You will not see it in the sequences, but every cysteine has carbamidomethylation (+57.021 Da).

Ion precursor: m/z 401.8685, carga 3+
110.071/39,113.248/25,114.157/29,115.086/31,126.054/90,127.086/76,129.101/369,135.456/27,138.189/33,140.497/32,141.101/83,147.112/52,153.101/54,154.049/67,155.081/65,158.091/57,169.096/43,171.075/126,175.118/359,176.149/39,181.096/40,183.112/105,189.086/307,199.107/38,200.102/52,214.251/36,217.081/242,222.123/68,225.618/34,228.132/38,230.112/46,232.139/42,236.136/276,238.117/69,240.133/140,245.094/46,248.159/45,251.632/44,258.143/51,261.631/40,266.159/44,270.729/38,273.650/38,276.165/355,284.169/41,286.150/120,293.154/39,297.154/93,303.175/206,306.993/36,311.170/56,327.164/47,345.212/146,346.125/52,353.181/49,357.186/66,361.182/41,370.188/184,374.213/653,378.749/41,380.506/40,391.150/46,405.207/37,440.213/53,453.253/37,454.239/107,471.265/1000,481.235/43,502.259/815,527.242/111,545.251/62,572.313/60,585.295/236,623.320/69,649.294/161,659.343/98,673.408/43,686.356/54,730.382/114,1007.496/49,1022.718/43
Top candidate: SEEKASTPAQR [99%]
Mods: none | Error: -4.5 ppm | Bonds covered: 9 of 10 | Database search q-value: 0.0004 | Observed mass: 1202.584 Da
Ions assigned: y4 = 471.265, y3 = 374.213, y1 = 175.118, a2 = 189.086, y4(2+) = 236.136, b2 = 217.081, y2 = 303.175, int. EK-H2O = 240.133, y2-NH3 = 286.150, y7 = 730.382, b5-H2O = 527.242, y4-NH3 = 454.239, y6 = 659.343, int. PAQ = 297.154, int. PA-CO = 141.101, y3-NH3 = 357.186, b5 = 545.251, y5 = 572.313, y1-NH3 = 158.091, int. AQ = 200.102, b3 = 346.125, int. EK = 258.143, int. PA = 169.096, int. TP-H2O = 181.096, int. TP = 199.107, y4-H2O = 453.253

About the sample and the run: The digestion used trypsin. Run on Orbitrap Fusion Lumos, fragmented with HCD.